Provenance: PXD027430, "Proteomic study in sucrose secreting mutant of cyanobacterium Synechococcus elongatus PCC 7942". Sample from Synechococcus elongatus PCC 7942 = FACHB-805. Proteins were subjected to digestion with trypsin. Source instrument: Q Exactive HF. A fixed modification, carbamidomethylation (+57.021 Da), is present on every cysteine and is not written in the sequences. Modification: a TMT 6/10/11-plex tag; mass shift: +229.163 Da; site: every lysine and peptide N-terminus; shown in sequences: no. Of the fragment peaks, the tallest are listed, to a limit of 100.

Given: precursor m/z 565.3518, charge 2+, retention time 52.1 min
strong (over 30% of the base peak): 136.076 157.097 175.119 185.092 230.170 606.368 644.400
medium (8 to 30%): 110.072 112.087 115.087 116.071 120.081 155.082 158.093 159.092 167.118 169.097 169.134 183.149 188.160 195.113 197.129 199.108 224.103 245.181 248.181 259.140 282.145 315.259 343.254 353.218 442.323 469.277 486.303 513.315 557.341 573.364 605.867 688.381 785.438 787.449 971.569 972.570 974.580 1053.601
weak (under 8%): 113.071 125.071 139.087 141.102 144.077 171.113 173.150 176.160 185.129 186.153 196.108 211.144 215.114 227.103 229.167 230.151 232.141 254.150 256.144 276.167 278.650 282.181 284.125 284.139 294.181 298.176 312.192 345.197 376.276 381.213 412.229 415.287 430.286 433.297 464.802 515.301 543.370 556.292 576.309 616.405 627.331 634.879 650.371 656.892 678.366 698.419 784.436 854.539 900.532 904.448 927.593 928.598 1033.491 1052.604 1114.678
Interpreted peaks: 175.119 -> y(1)+ +R | 276.167 -> y(2)+ +T | 486.303 -> y(4)+ +PL | 557.341 -> y(5)+ +A | 688.381 -> y(6)+ +M | 787.449 -> y(7)+ +V | 343.254 -> b(1)+ +I | 442.323 -> b(2)+ +V | 573.364 -> b(3)+ +M | 644.400 -> b(4)+ +A | 854.539 -> b(6)+ +PL | 158.093 -> y(1)-NH3+ | 259.140 -> y(2)-NH3+ | 469.277 -> y(4)-NH3+ | 315.259 -> a(1)+ | 616.405 -> a(4)+ | 282.181 -> int(APL) | 294.181 -> int(PLT-H2O) | 312.192 -> int(PLT) | 112.087 -> imm R-NH3 | 230.170 -> tag ion
Best candidate: IVMAPLTR
Reliability: 0.99
Modifications: only the fixed ones
Chemical formula: C48[13C]4H93N12[15N]O12S
Precursor error: -0.1 ppm
Cleavages seen: 6 of 7
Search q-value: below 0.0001